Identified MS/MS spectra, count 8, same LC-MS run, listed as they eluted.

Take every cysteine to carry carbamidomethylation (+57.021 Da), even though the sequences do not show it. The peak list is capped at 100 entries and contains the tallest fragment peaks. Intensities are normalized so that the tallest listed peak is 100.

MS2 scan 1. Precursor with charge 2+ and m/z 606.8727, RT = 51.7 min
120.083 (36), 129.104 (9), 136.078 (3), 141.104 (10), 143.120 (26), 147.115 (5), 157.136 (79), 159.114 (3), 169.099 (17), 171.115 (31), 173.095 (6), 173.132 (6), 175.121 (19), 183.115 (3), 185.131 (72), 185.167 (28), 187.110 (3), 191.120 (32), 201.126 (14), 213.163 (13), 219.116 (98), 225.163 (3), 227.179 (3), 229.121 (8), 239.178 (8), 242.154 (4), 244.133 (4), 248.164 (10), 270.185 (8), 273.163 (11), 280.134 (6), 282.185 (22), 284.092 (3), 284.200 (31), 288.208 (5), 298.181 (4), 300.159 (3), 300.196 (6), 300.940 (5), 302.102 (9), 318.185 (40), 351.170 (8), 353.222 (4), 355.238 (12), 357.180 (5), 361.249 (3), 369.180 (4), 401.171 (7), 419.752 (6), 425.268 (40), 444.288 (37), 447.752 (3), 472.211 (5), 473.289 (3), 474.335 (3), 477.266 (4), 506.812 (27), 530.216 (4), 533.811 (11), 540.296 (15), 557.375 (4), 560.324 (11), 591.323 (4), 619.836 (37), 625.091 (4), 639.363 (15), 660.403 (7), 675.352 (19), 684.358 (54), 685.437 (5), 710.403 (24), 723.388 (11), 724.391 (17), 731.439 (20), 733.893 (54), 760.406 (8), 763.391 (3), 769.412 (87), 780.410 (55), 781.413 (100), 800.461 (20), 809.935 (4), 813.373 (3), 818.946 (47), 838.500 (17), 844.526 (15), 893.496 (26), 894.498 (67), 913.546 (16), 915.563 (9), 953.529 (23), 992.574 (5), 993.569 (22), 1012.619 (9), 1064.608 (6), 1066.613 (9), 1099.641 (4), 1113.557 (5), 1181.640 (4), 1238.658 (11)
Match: LSVLDQIPVTK - 90%
Peak labels: {"y1": 147.12, "y2": 248.16, "y4": 444.29, "y5": 557.38, "y6": 685.44, "y7": 800.46, "y8": 913.55, "y9": 1012.62, "y9²⁺": 506.81, "y10": 1099.64, "b2": 201.13, "b3": 300.20, "y1-H2O": 129.10, "y5-H2O²⁺": 270.19, "b2-H2O": 183.12, "b3-H2O": 282.19, "a2": 173.13}
Likely co-fragmented peptide: FAVLGYSNALR/2 at m/z 605.84, with y1 175.12, b2 219.12, y2 288.21, b3 318.19, y4 473.29, y5 560.32, y6 723.39, y7 780.41, y8 893.50

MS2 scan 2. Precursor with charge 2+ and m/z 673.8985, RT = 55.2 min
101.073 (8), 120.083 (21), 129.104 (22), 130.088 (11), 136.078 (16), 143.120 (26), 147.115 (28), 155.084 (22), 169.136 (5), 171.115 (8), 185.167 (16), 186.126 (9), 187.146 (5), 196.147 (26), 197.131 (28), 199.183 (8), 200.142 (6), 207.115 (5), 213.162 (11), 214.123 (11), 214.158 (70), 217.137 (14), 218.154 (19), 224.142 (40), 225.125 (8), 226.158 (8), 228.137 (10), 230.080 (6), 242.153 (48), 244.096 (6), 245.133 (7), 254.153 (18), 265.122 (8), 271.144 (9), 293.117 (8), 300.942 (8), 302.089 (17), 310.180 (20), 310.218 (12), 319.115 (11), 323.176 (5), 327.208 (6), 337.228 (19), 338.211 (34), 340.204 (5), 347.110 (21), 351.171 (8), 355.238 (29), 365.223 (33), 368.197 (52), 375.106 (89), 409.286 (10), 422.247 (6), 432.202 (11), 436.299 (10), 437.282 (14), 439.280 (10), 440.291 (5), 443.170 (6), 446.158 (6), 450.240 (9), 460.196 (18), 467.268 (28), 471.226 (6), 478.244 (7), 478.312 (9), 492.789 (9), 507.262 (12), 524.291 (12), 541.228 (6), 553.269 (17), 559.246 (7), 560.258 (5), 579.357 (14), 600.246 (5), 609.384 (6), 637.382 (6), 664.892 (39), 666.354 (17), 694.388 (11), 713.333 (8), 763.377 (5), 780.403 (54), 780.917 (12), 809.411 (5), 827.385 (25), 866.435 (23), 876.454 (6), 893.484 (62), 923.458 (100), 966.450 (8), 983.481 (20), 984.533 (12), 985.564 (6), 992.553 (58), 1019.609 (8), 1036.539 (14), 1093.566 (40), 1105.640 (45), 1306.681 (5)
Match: QLIVLNLNEYK - 99%
Peak labels: {"y1": 147.12, "y2": 310.18, "y4": 553.27, "y5": 666.35, "y6": 780.40, "y7": 893.48, "y8": 992.55, "y9": 1105.64, "b2": 242.15, "b3": 355.24, "y1-H2O": 129.10, "y1-NH3": 130.09, "y6-NH3": 763.38, "y7-NH3": 876.45, "b2-H2O": 224.14, "b2-NH3": 225.13, "b3-H2O": 337.23, "b3-NH3": 338.21, "b4-H2O": 436.30, "b4-NH3": 437.28, "b9-H2O": 1019.61, "a1": 101.07, "a2": 214.16, "precursor-H2O²⁺": 664.89, "VLN internal": 327.21, "IVLN internal": 440.29, "NLNE internal": 471.23, "imm. Y": 136.08}

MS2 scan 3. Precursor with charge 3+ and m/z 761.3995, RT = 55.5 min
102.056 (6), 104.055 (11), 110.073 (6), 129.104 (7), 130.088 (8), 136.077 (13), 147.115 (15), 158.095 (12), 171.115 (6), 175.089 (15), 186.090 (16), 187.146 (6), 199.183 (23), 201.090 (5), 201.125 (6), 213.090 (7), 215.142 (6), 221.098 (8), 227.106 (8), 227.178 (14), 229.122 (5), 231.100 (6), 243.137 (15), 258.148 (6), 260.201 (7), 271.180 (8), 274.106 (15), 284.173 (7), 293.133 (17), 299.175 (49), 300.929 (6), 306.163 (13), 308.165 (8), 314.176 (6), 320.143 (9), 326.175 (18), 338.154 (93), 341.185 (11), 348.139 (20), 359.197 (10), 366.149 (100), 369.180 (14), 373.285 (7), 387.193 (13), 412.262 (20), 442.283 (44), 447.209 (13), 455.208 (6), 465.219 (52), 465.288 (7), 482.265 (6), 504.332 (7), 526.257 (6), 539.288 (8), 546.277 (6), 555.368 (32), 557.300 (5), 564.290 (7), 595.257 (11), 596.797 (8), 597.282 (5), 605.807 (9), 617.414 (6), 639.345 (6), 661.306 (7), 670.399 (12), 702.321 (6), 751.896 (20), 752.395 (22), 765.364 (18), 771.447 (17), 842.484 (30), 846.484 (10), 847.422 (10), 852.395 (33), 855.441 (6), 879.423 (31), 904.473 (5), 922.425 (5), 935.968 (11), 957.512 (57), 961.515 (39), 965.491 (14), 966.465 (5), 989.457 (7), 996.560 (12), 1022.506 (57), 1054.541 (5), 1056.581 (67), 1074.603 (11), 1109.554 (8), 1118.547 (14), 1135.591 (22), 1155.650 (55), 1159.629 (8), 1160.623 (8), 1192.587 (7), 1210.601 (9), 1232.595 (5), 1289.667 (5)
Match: NALILPEVAENPVSEFQHM(ox)K - 90%
Peak labels: {"y1": 147.12, "y7": 922.43, "y9": 1118.55, "y10": 1232.60, "y15²⁺": 879.42, "y16²⁺": 935.97, "b2": 186.09, "b3": 299.18, "b4": 412.26, "y1-H2O": 129.10, "y1-NH3": 130.09, "y9-CH4SO": 1054.54, "y15-CH4SO²⁺": 847.42, "a2": 158.10, "a3": 271.18, "imm. E": 102.06, "imm. M": 104.06, "imm. H": 110.07}
Likely co-fragmented peptide: ESGLLGLSGISSDMR/2 at m/z 761.39, with b3 274.11, y2 306.16, b4 387.19, b6 557.30, y5 595.26, y7 765.36, y8 852.40, y9 965.49, y10 1022.51, y11 1135.59

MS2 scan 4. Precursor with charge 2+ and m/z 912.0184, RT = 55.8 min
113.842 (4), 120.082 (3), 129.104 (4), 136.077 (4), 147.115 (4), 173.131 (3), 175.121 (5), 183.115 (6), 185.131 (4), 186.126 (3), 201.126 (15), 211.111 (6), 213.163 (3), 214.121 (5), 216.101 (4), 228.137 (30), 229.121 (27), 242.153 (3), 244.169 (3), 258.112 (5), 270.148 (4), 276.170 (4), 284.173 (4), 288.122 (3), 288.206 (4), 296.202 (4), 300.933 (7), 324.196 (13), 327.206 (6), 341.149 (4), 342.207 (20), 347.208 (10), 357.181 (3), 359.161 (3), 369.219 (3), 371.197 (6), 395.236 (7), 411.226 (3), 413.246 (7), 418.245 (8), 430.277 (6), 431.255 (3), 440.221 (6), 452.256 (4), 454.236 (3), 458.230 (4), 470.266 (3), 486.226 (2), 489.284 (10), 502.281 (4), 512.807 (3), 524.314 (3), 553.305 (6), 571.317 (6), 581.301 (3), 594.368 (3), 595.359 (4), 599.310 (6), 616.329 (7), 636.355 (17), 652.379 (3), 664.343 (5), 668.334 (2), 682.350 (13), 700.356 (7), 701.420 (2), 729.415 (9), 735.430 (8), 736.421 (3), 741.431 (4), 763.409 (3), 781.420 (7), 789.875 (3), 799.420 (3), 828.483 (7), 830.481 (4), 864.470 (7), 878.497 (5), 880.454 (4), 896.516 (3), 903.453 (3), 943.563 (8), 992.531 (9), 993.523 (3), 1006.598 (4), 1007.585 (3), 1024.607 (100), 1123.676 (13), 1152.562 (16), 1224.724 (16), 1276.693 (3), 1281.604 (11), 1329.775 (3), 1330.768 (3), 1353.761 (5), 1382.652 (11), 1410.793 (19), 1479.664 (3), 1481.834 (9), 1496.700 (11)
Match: EVLAGETVPVVLNAFHK - 99%
Peak labels: {"y1": 147.12, "y2": 284.17, "y4": 502.28, "y5": 616.33, "y6": 729.42, "y7": 828.48, "y9": 1024.61, "y9²⁺": 512.81, "y10": 1123.68, "y11": 1224.72, "y12": 1353.76, "y13": 1410.79, "y14": 1481.83, "b2": 229.12, "b3": 342.21, "b4": 413.25, "b5": 470.27, "b6": 599.31, "b7": 700.36, "b8": 799.42, "y1-H2O": 129.10, "y9-NH3": 1007.59, "b2-H2O": 211.11, "b3-H2O": 324.20, "b4-H2O": 395.24, "b5-H2O": 452.26, "b6-H2O": 581.30, "b7-H2O": 682.35, "b8-H2O": 781.42, "a2": 201.13, "a6": 571.32, "LA internal": 185.13, "VL internal": 213.16, "LAG internal": 242.15, "AGE internal": 258.11, "GET internal": 288.12, "VPV internal": 296.20, "AGET internal": 359.16, "LAGE internal": 371.20, "PVVLNA internal": 594.37, "imm. F": 120.08}
Likely co-fragmented peptide: INVNTECQEVFAAATR/2 at m/z 911.95, with y1 175.12, b2 228.14, y2 276.17, b3 327.21, y3 347.21, y4 418.25, y5 489.28, y6 636.36, y8 864.47, y9 992.53, y10 1152.56, y11 1281.60, y12 1382.65, y13 1496.70

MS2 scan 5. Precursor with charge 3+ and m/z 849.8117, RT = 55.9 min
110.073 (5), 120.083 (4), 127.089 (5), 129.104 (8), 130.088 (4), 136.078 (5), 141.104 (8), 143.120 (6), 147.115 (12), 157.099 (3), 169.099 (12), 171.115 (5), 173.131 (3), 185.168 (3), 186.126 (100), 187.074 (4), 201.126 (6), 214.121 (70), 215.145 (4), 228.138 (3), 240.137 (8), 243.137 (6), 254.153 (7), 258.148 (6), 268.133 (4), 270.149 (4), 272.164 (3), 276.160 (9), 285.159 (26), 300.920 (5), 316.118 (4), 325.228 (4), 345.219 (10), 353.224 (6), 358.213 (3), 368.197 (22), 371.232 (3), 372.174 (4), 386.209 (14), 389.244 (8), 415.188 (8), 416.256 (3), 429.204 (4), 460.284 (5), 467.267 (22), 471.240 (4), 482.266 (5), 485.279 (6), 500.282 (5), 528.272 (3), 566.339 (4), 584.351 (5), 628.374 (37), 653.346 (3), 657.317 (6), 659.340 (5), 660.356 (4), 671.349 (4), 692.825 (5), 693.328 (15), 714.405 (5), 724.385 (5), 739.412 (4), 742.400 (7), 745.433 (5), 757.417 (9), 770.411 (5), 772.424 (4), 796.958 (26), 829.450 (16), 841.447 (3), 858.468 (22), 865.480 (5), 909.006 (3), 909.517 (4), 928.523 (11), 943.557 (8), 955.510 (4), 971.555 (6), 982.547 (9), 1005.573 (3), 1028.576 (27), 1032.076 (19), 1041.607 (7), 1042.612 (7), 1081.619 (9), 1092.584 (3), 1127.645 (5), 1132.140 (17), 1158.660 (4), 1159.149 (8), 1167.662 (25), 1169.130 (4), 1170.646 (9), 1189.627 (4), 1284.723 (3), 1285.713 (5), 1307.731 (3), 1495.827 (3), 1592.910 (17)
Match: NVATVVFSHPPIGTVGLTEPAAIEK - 99%
Peak labels: {"y1": 147.12, "y2": 276.16, "y3": 389.24, "y4": 460.28, "y6": 628.37, "y7": 757.42, "y8": 858.47, "y9": 971.56, "y10": 1028.58, "y11": 1127.65, "y13": 1285.71, "y16": 1592.91, "y16²⁺": 796.96, "y18²⁺": 909.01, "y19²⁺": 982.55, "y20²⁺": 1032.08, "y21²⁺": 1081.62, "y22²⁺": 1132.14, "y23²⁺": 1167.66, "b2": 214.12, "b3": 285.16, "b4": 386.21, "b5": 485.28, "b6": 584.35, "b9": 955.51, "y1-H2O": 129.10, "y1-NH3": 130.09, "y2-H2O": 258.15, "y3-H2O": 371.23, "y7-H2O": 739.41, "y8-NH3": 841.45, "y23-H2O²⁺": 1158.66, "y23-NH3²⁺": 1159.15, "b3-NH3": 268.13, "b4-H2O": 368.20, "b5-H2O": 467.27, "b6-H2O": 566.34, "a2": 186.13, "a4": 358.21, "PA-CO internal": 141.10, "VA-CO internal": 143.12, "PA internal": 169.10, "VA internal": 171.12, "TV-CO internal": 173.13, "TV internal": 201.13, "PAA internal": 240.14, "IE internal": 243.14, "VAT-H2O internal": 254.15, "VAT internal": 272.16, "PAAI internal": 353.22, "FSH internal": 372.17, "VFSH internal": 471.24, "PAAIE internal": 482.27, "imm. H": 110.07, "imm. F": 120.08}
Likely co-fragmented peptide: VGEEIEIVGINEAPTK/2 at m/z 849.46, with b2 157.10, y3 345.22, b4 415.19, y4 416.26, b5 528.27, b6 657.32, y6 659.34, y8 829.45, y9 928.52, y10 1041.61, y11 1170.65

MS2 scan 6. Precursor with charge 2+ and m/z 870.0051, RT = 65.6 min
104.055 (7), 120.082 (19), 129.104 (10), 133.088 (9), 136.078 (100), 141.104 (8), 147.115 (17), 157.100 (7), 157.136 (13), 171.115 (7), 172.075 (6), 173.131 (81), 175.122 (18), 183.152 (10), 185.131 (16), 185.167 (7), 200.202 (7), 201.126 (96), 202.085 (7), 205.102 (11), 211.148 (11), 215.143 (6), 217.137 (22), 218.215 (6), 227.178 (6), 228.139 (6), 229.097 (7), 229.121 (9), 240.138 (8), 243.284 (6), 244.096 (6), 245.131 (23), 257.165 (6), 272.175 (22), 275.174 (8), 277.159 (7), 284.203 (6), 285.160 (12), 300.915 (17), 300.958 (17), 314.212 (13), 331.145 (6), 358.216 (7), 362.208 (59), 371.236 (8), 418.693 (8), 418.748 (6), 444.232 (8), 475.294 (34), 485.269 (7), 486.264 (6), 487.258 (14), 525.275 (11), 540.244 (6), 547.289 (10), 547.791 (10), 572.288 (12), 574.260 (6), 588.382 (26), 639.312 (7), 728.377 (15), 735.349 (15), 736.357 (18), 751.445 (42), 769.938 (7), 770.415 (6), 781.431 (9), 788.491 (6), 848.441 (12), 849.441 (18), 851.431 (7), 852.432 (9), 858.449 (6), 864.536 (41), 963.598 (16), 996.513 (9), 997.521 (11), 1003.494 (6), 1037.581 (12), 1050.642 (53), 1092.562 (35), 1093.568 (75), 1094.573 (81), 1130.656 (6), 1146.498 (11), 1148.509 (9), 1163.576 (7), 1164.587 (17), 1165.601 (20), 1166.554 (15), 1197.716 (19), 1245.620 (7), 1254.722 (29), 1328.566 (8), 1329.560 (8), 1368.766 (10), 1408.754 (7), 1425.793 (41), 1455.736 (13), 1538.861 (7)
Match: SIIGNGFSVIYLISQK - 99%
Peak labels: {"y1": 147.12, "y2": 275.17, "y3": 362.21, "y4": 475.29, "y5": 588.38, "y6": 751.45, "y7": 864.54, "y8": 963.60, "y9": 1050.64, "y10": 1197.72, "y11": 1254.72, "y12": 1368.77, "y13": 1425.79, "y14": 1538.86, "y14²⁺": 769.94, "b2": 201.13, "b3": 314.21, "b4": 371.24, "y1-H2O": 129.10, "y2-H2O": 257.17, "y13-NH3": 1408.75, "b6-NH3": 525.28, "b9-NH3": 858.45, "a2": 173.13, "IG internal": 171.12, "GN internal": 172.08, "II internal": 227.18, "GNG internal": 229.10, "IY internal": 277.16, "IIG internal": 284.20, "IGN internal": 285.16, "imm. F": 120.08, "imm. Y": 136.08}

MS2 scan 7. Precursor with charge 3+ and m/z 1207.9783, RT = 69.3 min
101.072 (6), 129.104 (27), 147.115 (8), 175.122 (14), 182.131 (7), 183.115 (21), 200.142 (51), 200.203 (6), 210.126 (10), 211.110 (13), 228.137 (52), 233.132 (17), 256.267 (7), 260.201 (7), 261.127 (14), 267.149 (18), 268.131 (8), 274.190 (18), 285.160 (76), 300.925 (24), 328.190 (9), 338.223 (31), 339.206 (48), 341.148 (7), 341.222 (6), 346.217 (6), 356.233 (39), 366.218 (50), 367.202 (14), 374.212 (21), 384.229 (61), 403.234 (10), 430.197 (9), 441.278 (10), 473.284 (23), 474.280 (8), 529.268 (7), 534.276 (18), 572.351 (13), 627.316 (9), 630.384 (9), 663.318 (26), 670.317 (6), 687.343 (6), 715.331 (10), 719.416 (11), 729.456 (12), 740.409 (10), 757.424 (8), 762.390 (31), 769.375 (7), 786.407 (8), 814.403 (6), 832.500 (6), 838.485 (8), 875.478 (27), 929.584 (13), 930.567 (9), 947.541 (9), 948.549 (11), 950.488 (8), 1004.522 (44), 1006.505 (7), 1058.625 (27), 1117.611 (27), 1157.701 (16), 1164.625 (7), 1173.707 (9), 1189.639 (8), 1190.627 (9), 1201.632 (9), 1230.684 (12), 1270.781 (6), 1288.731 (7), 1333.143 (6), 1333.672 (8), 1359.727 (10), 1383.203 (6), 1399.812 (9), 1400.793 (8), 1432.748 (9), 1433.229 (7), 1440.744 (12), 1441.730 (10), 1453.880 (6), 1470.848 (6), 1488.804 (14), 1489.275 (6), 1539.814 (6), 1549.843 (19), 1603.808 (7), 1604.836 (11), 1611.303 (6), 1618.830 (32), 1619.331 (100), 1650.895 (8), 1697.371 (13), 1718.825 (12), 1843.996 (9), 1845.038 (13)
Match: QVGVDYLVVFLNKTDLVDDEELIELVEMEVR - 98%
Peak labels: {"y1": 175.12, "y2": 274.19, "y3": 403.23, "y4": 534.28, "y5": 663.32, "y6": 762.39, "y7": 875.48, "y8": 1004.52, "y9": 1117.61, "y10": 1230.68, "y11": 1359.73, "y13": 1603.81, "y14": 1718.83, "b2": 228.14, "b3": 285.16, "b4": 384.23, "b2-H2O": 210.13, "b2-NH3": 211.11, "b3-H2O": 267.15, "b3-NH3": 268.13, "b4-H2O": 366.22, "b4-NH3": 367.20, "a1": 101.07, "a2": 200.14, "a4": 356.23, "DLV internal": 328.19, "VVF internal": 346.22, "VFLN internal": 474.28}

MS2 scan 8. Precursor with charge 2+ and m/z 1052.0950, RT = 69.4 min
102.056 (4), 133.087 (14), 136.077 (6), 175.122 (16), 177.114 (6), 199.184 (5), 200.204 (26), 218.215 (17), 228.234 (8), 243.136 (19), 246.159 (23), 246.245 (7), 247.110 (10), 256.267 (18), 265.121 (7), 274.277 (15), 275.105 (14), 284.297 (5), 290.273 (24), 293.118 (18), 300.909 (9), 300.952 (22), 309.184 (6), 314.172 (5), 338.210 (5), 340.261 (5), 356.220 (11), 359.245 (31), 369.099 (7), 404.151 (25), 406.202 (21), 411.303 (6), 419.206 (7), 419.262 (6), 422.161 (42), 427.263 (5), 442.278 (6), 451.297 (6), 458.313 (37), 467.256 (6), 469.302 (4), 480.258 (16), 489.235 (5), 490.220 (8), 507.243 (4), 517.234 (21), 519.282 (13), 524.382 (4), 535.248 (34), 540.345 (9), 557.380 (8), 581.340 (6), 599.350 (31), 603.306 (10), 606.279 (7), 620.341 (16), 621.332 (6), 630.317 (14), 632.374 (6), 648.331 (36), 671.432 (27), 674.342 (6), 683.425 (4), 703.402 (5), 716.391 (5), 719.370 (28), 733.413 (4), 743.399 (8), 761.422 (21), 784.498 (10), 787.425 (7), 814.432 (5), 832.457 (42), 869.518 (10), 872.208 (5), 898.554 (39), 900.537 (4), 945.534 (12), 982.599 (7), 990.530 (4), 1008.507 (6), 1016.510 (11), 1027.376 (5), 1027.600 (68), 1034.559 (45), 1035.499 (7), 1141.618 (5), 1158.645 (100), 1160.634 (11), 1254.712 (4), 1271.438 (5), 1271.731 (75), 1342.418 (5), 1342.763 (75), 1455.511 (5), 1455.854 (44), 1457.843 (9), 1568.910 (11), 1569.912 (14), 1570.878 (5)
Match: EYELLLALMENINVVLAR - 99%
Peak labels: {"y1": 175.12, "y2": 246.16, "y3": 359.25, "y4": 458.31, "y5": 557.38, "y6": 671.43, "y8": 898.55, "y9": 1027.60, "y10": 1158.65, "y11": 1271.73, "y12": 1342.76, "y13": 1455.85, "b2": 293.12, "b3": 422.16, "b4": 535.25, "b5": 648.33, "b6": 761.42, "b7": 832.46, "b8": 945.53, "y10-NH3": 1141.62, "y11-NH3": 1254.71, "b2-H2O": 275.11, "b3-H2O": 404.15, "b4-H2O": 517.23, "b5-H2O": 630.32, "b6-H2O": 743.40, "b7-H2O": 814.43, "a1": 102.06, "a2": 265.12, "a5": 620.34, "EL internal": 243.14, "ELL-H2O internal": 338.21, "ELL internal": 356.22, "YEL internal": 406.20, "LLLA internal": 411.30, "imm. Y": 136.08}

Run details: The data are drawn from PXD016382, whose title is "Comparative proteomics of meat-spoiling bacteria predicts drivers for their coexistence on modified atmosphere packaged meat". Conditions of this sample: material: bacterial cells; medium: meat simulation medium; time: exponential growth phase. Protease used: trypsin. How were the spectra acquired? On Q Exactive HF-X, using HCD.